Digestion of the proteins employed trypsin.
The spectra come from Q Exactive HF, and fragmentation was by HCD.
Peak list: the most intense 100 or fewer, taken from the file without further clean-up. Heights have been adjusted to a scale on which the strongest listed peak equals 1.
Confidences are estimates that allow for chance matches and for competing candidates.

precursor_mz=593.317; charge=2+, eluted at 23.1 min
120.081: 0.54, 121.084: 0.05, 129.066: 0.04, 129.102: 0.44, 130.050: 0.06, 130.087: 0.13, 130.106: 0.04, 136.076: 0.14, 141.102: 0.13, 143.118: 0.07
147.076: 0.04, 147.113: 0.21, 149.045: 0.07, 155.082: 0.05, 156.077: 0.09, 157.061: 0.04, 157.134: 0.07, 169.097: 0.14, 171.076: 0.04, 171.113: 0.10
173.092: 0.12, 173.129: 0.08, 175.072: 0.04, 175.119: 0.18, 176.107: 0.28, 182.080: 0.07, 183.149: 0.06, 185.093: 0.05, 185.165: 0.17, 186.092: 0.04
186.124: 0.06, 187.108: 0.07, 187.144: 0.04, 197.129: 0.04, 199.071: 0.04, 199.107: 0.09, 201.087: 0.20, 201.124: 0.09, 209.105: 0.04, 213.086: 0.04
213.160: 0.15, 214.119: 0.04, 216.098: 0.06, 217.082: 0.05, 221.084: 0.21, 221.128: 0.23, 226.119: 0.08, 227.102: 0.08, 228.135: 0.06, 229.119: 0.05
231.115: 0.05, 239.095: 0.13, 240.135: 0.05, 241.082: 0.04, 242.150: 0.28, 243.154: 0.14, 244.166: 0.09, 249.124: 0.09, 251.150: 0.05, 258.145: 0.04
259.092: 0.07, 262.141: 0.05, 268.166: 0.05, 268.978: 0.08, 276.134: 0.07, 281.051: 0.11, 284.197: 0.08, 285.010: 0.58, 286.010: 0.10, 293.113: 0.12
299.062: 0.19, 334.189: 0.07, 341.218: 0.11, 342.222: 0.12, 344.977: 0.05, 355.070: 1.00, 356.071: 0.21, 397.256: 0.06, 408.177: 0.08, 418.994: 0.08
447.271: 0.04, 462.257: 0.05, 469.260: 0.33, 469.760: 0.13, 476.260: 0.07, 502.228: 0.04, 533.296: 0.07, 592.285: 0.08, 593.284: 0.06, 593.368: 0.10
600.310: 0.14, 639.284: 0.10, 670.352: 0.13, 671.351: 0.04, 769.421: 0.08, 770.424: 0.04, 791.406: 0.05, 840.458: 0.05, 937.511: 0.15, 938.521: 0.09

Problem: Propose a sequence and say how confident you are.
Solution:
1. FTPAVHASLDK (prob. 0.99)

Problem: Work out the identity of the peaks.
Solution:
ion	m/z
Imm-F	120.081
y1-H2O	129.102
y9++	469.260
a2	221.128
y1	147.113
y9	937.511
y6	670.352
y9++ isotope	469.760
y1-NH3	130.087
b2	249.124
y9 isotope	938.521
y7	769.421
y5	533.296
int. PAVHA	476.260
Imm-F isotope	121.084
y8	840.458
y4	462.257
y2	262.141
b2-H2O	231.115
int. PAV	268.166
y7 isotope	770.424
y1-H2O isotope	130.106
y6 isotope	671.351
y5-H2O++	258.145